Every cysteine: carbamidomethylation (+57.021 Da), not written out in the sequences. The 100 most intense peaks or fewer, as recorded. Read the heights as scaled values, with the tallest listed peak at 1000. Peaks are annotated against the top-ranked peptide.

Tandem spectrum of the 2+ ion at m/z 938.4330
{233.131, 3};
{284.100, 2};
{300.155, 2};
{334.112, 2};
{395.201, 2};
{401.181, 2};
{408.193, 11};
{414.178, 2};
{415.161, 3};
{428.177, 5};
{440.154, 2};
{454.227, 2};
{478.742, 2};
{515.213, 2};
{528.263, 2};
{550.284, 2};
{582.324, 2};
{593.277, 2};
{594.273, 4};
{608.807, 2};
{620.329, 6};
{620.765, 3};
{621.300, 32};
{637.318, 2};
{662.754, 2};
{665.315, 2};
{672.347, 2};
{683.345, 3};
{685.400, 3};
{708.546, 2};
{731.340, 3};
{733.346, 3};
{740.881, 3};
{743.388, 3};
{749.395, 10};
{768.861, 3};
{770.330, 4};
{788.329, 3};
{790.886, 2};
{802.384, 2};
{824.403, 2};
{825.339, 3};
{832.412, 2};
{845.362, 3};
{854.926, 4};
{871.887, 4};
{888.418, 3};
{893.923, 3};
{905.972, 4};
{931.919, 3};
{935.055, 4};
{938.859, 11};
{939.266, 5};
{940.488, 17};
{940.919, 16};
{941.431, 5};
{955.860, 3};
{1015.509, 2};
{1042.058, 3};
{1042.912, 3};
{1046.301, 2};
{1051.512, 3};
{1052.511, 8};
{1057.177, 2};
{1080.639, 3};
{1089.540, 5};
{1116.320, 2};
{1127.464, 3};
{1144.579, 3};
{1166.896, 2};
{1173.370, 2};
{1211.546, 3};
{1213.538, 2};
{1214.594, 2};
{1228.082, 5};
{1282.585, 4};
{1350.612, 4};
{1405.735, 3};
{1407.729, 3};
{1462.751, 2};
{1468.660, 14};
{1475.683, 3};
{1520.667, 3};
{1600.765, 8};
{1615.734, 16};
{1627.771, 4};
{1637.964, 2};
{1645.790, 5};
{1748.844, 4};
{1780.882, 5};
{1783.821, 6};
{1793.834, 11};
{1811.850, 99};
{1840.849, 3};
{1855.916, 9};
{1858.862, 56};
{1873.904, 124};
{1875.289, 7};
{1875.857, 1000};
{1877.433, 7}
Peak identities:
395.20 → y3 +GYR
621.30 → y5 +PE
749.40 → y6 +K
1051.51 → y9 +STN
1211.55 → y10 +C
1282.59 → y11 +A
1468.66 → y12 +W
1615.73 → y13 +F
408.19 → b3 +M[Oxidation]LF
594.27 → b4 +W
665.32 → b5 +A
825.34 → b6 +C
1127.46 → b9 +STN
1520.67 → b13-H2O
233.13 → a2
637.32 → a5
1875.86 → precursor
Proposed sequence: M[Oxidation]LFWACSTNKPEGYR (confidence 60%)

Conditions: The sample material stems from Mus musculus. Sample details: treatment: proximity-dependent biotinylation of Lima1 interactors; extract: anti-biotin antibody enrichment of biotinylated peptides. Digest: trypsin. Measurements were performed with timsTOF Pro as the instrument. Where isotope peaks gave a fragment's charge, it was converted to its singly charged m/z.